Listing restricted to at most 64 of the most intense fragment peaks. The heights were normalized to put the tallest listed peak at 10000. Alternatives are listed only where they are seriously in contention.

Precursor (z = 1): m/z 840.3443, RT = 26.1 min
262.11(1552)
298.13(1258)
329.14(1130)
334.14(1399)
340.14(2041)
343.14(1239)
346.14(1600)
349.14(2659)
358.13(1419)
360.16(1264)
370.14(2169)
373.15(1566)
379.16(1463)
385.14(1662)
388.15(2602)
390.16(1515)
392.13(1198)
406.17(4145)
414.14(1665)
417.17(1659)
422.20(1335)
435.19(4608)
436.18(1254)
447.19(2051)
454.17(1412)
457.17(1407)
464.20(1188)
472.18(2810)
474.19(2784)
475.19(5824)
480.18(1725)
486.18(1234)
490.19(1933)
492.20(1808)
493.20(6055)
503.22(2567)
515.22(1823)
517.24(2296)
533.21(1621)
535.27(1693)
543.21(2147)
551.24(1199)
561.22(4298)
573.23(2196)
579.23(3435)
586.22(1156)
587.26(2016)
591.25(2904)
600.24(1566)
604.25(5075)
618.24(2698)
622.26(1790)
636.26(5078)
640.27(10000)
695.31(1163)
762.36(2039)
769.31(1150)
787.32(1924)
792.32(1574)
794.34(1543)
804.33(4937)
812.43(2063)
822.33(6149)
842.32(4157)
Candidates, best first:
* AEFSGSGW - 0.99
Formula: C38H49N9O13 | Monoisotopic mass: 839.3450 Da | Precursor error: -9.5 ppm | Intensity explained: 47% | Bonds covered: 7 of 7 | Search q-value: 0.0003 | Species: Homo sapiens | Neutral mass: 839.337 Da
Assignments: 262.11 -> y2 +GW | 349.14 -> y3 +S | 406.17 -> y4 +G | 493.20 -> y5 +S | 640.27 -> y6 +F | 769.31 -> y7 +E | 435.19 -> b4 | 492.20 -> b5 +G | 579.23 -> b6 +S | 636.26 -> b7 +G | 388.15 -> y4-18 | 475.19 -> y5-18 | 622.26 -> y6-18 | 417.17 -> b4-18 | 474.19 -> b5-18 | 561.22 -> b6-18 | 618.24 -> b7-18 | 464.20 -> a5 | 551.24 -> a6 | 822.33 -> precursor-18 | 379.16 -> int. FSGS

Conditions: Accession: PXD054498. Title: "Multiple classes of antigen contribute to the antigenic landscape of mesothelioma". Sample organism: Homo sapiens. Sample details: material: pleural effusion cells; clinical group: epithelioid malignant pleural mesothelioma; extract: HLA class I peptides (W6/32 immunoprecipitation). Take into account that no protease digestion was applied to these peptides. Measured on Bruker Daltonics timsTOF series.